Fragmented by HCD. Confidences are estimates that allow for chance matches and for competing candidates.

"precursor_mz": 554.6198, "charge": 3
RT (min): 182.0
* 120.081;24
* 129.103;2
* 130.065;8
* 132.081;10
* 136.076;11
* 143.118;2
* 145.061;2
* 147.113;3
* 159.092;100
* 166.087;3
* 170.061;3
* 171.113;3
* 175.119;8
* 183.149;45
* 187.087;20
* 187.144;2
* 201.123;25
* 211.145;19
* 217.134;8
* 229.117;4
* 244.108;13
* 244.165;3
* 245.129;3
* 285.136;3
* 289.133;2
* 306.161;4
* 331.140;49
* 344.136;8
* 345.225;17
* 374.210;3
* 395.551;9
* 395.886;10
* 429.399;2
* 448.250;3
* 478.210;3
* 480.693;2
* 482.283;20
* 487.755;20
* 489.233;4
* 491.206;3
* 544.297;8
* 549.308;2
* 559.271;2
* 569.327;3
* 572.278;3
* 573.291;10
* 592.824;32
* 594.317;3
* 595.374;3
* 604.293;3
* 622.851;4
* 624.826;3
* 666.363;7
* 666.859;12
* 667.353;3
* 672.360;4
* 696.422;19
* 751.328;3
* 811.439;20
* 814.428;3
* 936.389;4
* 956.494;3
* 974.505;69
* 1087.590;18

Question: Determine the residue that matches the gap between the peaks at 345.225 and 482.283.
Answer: Gap of 137.058 observed, consistent with residue mass 137.059 for histidine (H).

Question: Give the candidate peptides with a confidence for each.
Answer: SGWFPIYDTIHGIR (prob. 0.99)

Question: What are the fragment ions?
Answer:
- 120.08: immonium F
- 136.08: immonium Y
- 143.12: int. GI-CO
- 145.06: b2
- 159.09: immonium W
- 171.11: int. GI
- 175.12: y1
- 183.15: int. PI-CO
- 211.15: int. PI
- 217.13: int. FP-CO
- 244.11: int. GW
- 245.13: int. FP
- 331.14: b3
- 345.23: y3
- 374.21: int. PIY
- 478.21: b4
- 482.28: y4
- 487.76: y8²⁺
- 489.23: int. PIYD
- 544.30: y9²⁺
- 592.82: y10²⁺
- 666.36: y11²⁺
- 811.44: y7
- 956.49: y8-H2O
- 974.51: y8
- 1087.59: y9

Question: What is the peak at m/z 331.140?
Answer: For m/z 331.140, the assignment is b3: the first 3 residues (SGW), charge 1+.

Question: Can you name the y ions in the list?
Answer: y1, y3, y4, y7, y8, y9, y10 and y11.

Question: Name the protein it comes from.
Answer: C2 domain-containing protein 5 (C2CD5, Q86YS7), residues 106 to 119.

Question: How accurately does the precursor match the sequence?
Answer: Since the calculated m/z is 554.6193, the error works out to +0.8 ppm.